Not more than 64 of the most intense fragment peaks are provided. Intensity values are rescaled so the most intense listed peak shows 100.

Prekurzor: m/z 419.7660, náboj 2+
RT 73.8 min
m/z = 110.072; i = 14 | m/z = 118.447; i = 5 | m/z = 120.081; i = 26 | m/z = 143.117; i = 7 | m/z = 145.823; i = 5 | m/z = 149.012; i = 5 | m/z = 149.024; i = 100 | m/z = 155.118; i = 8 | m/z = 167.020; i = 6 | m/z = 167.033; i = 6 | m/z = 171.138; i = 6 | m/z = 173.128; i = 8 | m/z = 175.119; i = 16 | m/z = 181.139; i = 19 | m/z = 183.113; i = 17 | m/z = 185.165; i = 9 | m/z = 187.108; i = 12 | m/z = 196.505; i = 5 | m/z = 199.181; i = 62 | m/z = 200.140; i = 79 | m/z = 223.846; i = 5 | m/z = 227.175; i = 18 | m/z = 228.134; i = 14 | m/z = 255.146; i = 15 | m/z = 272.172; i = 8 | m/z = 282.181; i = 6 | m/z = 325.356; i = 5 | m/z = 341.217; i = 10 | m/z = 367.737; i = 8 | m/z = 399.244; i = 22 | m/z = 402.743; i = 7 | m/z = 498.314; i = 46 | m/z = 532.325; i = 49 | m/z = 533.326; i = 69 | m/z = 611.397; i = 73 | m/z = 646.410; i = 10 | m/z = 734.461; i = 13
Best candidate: NLLVAFR[Label:13C(6)] 95%
Modified residues: a heavy SILAC label on R7; Formula: C33[13C]6H65N11O9; Precursor error: +0.8 ppm; Source protein: MMS19 nucleotide excision repair protein homolog (MMS19, Q96T76); Location: 189-195
Annotated peaks:
m/z = 110.072; i = 14; ion = ? | m/z = 118.447; i = 5; ion = ? | m/z = 120.081; i = 26; ion = imm. F | m/z = 143.117; i = 7; ion = ? | m/z = 145.823; i = 5; ion = ? | m/z = 149.012; i = 5; ion = ? | m/z = 149.024; i = 100; ion = ? | m/z = 155.118; i = 8; ion = ? | m/z = 167.020; i = 6; ion = ? | m/z = 167.033; i = 6; ion = ? | m/z = 171.138; i = 6; ion = ? | m/z = 173.128; i = 8; ion = ? | m/z = 175.119; i = 16; ion = ? | m/z = 181.139; i = 19; ion = y_1 | m/z = 183.113; i = 17; ion = ? | m/z = 185.165; i = 9; ion = ? | m/z = 187.108; i = 12; ion = ? | m/z = 196.505; i = 5; ion = ? | m/z = 199.181; i = 62; ion = ? | m/z = 200.140; i = 79; ion = a_2 | m/z = 223.846; i = 5; ion = ? | m/z = 227.175; i = 18; ion = ? | m/z = 228.134; i = 14; ion = b_2 | m/z = 255.146; i = 15; ion = ? | m/z = 272.172; i = 8; ion = ? | m/z = 282.181; i = 6; ion = ? | m/z = 325.356; i = 5; ion = ? | m/z = 341.217; i = 10; ion = b_3 | m/z = 367.737; i = 8; ion = ? | m/z = 399.244; i = 22; ion = y_3 | m/z = 402.743; i = 7; ion = ? | m/z = 498.314; i = 46; ion = y_4 | m/z = 532.325; i = 49; ion = ? | m/z = 533.326; i = 69; ion = ? | m/z = 611.397; i = 73; ion = y_5 | m/z = 646.410; i = 10; ion = ? | m/z = 734.461; i = 13; ion = ?

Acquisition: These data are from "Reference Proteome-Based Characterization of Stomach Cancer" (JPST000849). Sample from Homo sapiens. The sample: strain: SNU-1; material: cells; health: stomach cancer; fraction: fraction 7. Protease: trypsin. Setup: Q Exactive, HCD.